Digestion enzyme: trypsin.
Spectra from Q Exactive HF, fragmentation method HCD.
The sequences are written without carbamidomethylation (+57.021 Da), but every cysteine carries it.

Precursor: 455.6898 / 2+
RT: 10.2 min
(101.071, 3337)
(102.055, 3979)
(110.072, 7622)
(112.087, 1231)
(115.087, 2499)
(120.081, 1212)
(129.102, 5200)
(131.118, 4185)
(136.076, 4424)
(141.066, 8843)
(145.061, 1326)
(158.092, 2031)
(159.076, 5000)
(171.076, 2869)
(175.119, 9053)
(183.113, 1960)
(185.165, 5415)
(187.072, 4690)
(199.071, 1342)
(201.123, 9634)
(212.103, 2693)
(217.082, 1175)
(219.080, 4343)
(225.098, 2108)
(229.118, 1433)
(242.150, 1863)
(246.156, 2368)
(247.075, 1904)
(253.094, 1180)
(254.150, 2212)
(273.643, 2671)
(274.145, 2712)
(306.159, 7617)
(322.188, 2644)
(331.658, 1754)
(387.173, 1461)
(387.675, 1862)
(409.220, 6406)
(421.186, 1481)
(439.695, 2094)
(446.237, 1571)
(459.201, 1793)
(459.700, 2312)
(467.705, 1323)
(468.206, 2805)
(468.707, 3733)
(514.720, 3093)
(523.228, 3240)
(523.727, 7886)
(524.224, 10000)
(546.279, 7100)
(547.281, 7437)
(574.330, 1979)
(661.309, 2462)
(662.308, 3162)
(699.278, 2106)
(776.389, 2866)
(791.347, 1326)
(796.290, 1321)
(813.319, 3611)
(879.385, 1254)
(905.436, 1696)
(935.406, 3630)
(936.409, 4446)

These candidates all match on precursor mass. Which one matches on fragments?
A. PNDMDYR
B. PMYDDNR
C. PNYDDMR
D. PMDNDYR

Answer: C
b and y ion matches: 4 for A, 2 for B, 6 for C and 2 for D.

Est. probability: 0.98
Peaks accounted for:
y1 +R	175.119
y2 +M	306.159
y3 +D	421.186
y5 +YD	699.278
y6 +N	813.319
b2 +PN	212.103
y1-NH3	158.092
y6-NH3	796.290
immonium R-NH3	112.087
immonium Y	136.076